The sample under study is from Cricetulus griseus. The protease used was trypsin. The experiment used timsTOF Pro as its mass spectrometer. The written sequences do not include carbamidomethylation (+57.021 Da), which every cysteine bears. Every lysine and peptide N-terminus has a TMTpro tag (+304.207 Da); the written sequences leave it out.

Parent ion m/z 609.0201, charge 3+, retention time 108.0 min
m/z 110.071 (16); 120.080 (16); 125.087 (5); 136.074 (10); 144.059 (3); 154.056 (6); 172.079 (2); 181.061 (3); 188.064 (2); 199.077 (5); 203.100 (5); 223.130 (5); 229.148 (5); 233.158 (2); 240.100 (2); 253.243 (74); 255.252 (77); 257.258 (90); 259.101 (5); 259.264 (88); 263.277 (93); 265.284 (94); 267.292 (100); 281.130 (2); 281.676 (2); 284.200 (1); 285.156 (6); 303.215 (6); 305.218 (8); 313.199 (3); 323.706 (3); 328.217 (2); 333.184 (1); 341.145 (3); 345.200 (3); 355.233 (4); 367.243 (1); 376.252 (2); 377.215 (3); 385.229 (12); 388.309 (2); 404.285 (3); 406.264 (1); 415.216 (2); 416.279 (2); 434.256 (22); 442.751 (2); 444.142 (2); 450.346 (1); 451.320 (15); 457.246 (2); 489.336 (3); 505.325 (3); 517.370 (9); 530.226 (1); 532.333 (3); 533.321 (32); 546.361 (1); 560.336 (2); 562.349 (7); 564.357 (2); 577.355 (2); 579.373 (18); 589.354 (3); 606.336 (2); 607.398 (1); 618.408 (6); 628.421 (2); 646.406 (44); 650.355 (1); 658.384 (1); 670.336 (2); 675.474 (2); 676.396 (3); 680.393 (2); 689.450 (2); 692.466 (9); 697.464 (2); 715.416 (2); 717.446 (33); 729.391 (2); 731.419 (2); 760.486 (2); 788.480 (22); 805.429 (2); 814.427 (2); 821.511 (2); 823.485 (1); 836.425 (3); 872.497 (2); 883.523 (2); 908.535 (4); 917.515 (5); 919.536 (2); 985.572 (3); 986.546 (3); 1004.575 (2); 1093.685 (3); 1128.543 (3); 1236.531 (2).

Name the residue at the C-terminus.
Lysine (K)

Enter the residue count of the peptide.
Its length is 11 residues.

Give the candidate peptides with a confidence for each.
1) EVLAAESELQK - 99%

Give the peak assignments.
646.406 b(3) | 717.446 b(4) | 533.321 b(2) | 788.480 b(5) | 434.256 b(1) | 579.373 y(2) | 451.320 y(1) | 692.466 y(3) | 562.349 y(2)-NH3 | 618.408 a(3) | 917.515 b(6) | 908.535 y(5) | 355.233 internal-VLAA | 505.325 a(2) | 986.546 b(7)-H2O | 281.676 y(2)-NH3^2 | 760.486 a(5) | 1004.575 b(7) | 689.450 a(4) | 821.511 y(4) | 406.264 a(1)

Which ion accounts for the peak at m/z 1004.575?
The peak at m/z 1004.575 is the ion b(7), which here means the first 7 residues (EVLAAES), charge 1+.

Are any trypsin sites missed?
No.

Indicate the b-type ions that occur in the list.
b1, b2, b3, b4, b5, b6 and b7.

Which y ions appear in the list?
y1, y2, y3, y4 and y5.